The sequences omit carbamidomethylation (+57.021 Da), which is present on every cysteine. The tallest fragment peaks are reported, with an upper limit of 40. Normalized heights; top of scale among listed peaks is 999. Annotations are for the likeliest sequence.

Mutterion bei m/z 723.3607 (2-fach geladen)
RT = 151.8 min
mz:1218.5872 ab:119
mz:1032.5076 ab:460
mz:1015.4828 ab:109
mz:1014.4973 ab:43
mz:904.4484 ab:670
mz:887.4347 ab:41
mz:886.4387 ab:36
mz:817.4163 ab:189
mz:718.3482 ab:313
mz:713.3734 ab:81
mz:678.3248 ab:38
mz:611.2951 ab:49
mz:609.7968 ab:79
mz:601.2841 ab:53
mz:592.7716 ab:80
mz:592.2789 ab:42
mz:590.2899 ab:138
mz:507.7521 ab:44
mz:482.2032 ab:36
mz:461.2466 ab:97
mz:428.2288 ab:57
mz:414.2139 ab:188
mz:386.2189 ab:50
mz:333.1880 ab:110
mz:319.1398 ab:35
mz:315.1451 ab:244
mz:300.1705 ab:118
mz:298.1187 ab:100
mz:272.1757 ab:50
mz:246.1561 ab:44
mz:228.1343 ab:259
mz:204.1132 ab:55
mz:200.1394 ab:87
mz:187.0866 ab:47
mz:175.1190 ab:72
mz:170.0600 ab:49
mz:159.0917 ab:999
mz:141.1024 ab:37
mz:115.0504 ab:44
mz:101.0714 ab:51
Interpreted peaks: 175.1190 [y1], 246.1561 [y2], 333.1880 [y3], 461.2466 [y4], 590.2899 [y5], 718.3482 [y6], 817.4163 [y7], 904.4484 [y8], 1032.5076 [y9], 1218.5872 [y10], 609.7968 [y10^2], 115.0504 [b1], 228.1343 [b2], 414.2139 [b3], 886.4387 [y8-H2O], 1014.4973 [y9-H2O], 1015.4828 [y9-NH3], 507.7521 [y9-H2O^2], 601.2841 [y10-NH3^2], 611.2951 [b5-H2O], 200.1394 [a2], 386.2189 [a3], 272.1757 [int. LW-CO], 300.1705 [int. LW], 315.1451 [int. WQ], 428.2288 [int. LWQ], 101.0714 [Imm-Q], 159.0917 [Imm-W]
Candidate sequences:
1) (+43.01)-ALWQSVQEQSAR 99%
Formula: C61H96N20O21
Bonds covered: 11 of 11
Protein: 4-hydroxyphenylpyruvate dioxygenase-like protein (HPDL, Q96IR7)
Position in protein: 356-367
Species: Homo sapiens
Order not shown by the fragments: none

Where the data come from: This sample is of Homo sapiens origin. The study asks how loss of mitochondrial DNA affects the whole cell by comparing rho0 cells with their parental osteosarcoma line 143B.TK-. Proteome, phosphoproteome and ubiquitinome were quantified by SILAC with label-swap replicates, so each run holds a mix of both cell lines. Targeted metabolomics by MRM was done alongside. Recorded for this sample: material: cells; strain: 143B.TK- and its rho0 derivative (mixed); method: SILAC labelling, Q Exactive; silac mix: rho0 cells versus parental 143B.TK- cells. Cleaved with trypsin. Fragmentation | HCD.